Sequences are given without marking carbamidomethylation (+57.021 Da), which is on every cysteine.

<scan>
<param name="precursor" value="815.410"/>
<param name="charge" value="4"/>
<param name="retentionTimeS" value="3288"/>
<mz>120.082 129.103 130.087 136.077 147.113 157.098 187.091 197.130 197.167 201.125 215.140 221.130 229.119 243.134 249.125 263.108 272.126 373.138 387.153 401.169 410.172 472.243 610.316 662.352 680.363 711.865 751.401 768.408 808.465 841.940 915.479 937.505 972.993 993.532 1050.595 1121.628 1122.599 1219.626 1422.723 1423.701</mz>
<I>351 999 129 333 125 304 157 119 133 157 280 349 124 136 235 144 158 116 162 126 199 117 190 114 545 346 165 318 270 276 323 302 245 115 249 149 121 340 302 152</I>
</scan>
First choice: QRRVM[Oxidation]KGVDDLDFFIGDEAIEKPTYATK
Match probability: 0.90
Competing matches: none close
Mods: oxidation on M5; Formula: C144H228N38O46S; Explained intensity: 74%; Protein: Actin-related protein 3 (ACTR3, P61158); Organism: Homo sapiens; Measured neutral mass: 3257.611 Da
Matched peaks:
  129.103 y1-H2O
  680.363 y6
  120.082 imm F
  711.865 y13++
  136.077 imm Y
  915.479 y16++
  768.408 y14++
  157.098 int(GV)
  1422.723 y13
  937.505 y8
  215.140 int(IE-CO)
  841.940 y15++
  808.465 y7
  1050.595 y9
  972.993 y17++
  410.172 int(DFF)
  387.153 int(GVDD)
  272.126 int(GVD)
  201.125 int(DL-CO)
  1121.628 y10
  243.134 int(IE)
  130.087 y1-NH3
  147.113 y1
  229.119 int(DL)
  373.138 int(GDEA)
  662.352 y6-H2O

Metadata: The material is from Homo sapiens. The technique used to fragment the peptides was HCD.